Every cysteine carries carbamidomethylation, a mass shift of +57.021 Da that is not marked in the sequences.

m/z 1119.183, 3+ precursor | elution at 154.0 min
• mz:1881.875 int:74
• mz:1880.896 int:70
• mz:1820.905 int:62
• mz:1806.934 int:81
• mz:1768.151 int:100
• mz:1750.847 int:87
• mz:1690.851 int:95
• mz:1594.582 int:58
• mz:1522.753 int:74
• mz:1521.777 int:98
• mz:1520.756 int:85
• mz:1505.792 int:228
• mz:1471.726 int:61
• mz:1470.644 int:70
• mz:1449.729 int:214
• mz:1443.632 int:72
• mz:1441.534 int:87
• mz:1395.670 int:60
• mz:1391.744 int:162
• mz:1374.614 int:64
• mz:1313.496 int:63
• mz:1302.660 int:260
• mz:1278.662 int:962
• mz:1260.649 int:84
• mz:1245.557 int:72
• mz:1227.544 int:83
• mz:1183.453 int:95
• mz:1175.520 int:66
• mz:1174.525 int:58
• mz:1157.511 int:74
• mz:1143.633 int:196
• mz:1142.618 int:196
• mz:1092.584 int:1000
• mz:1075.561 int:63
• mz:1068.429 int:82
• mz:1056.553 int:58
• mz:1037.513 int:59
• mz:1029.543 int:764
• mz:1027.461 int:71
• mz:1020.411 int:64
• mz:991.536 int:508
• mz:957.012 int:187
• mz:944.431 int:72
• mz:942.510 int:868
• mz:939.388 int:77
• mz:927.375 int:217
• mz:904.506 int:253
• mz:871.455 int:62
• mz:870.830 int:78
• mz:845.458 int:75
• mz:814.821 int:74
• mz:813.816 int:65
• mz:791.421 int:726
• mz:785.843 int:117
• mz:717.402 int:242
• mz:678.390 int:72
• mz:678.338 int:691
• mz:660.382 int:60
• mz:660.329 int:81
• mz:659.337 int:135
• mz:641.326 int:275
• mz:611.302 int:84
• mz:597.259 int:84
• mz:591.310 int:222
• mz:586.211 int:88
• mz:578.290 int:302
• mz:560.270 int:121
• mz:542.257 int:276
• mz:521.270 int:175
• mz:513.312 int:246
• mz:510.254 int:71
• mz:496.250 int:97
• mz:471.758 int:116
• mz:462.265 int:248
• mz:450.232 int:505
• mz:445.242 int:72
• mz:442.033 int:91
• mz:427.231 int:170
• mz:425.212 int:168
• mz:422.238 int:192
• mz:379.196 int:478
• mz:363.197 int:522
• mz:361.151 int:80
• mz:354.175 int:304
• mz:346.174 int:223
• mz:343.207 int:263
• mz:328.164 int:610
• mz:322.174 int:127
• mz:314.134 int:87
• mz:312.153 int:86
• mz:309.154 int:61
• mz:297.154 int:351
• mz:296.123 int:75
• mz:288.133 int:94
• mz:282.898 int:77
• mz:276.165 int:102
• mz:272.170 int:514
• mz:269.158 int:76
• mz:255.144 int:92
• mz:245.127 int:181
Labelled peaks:
276.165 y2
363.197 y3
462.265 y4
591.310 y5
678.338 y6
791.421 y7
904.506 y8
991.536 y9
1092.584 y10
1278.662 y11
1391.744 y12
1505.792 y13
322.174 b3
379.196 b4
450.232 b5
521.270 b6
578.290 b7
346.174 y3-NH3
445.242 y4-NH3
660.329 y6-H2O
1075.561 y10-NH3
1260.649 y11-H2O
422.238 a5
288.133 int WT
297.154 int PGAA
354.175 int PGAAG
425.212 int PGAAGA
Peptide call: [-17.0265]-QLPGAAGAGDNNNEDEEGQNLWTSILSEVSTR, 99%
PTMs: cyclisation to pyroglutamate on the N-terminus
Theoretical neutral mass: 3354.5236 Da
Share of listed intensity explained: 47%
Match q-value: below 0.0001
Protein: Dynein light intermediate chain (DYNC1LI2, A0A671TMC1)
Residues: 8-39
Precursor neutral mass: 3354.527 Da
Residues the ladder does not order: Q1-P3, A8-Q19, T31-R32
Likely co-fragmented peptide: DVPFTVPDTITTWETEAFCLSPQGFGLAPR (3+, m/z 1118.21): y2 272.170, b3 312.153, y3 343.207, y5 513.312, b5 560.270, b6 659.337, y6 660.382, y7 717.402, y8 845.458, y9 942.510, y10 1029.543, y11 1142.618, y12 1302.660, y13 1449.729, y14 1520.756, y16 1750.847

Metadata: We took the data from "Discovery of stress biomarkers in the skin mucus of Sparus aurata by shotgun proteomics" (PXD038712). The specimen is from Sparus aurata. The sample: material: skin mucus; treatment: repeated net-handling. Enzymatic digestion was performed using trypsin. Source instrument: Q Exactive.